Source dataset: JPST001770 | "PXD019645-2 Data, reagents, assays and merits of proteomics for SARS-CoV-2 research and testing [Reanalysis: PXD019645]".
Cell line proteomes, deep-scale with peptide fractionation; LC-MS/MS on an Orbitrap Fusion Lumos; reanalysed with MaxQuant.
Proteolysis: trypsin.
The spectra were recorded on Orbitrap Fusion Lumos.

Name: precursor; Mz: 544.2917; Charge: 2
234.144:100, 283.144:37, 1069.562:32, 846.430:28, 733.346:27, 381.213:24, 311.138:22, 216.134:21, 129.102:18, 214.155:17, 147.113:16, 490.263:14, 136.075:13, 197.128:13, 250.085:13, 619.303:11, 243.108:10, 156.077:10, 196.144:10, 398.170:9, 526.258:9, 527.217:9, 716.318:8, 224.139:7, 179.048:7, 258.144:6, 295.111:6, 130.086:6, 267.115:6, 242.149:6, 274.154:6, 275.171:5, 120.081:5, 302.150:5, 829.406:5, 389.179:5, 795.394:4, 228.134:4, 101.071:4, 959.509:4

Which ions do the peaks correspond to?
a1 at 101.071 | y1-H2O at 129.102 | y1-NH3 at 130.086 | y1 at 147.113 | a2 at 214.155 | b2-H2O at 224.139 | b2 at 242.149 | y2-NH3 at 258.144 | y2 at 275.171 | y4 at 490.263 | y5 at 619.303 | y6-NH3 at 716.318 | y6 at 733.346 | b7-H2O at 795.394 | y7-NH3 at 829.406 | y7 at 846.430 | y8 at 959.509

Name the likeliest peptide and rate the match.
QLLNESQQK, probability 99%

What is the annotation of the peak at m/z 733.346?
m/z 733.346 is labelled y6, which refers to the last 6 residues (NESQQK), charge 1+.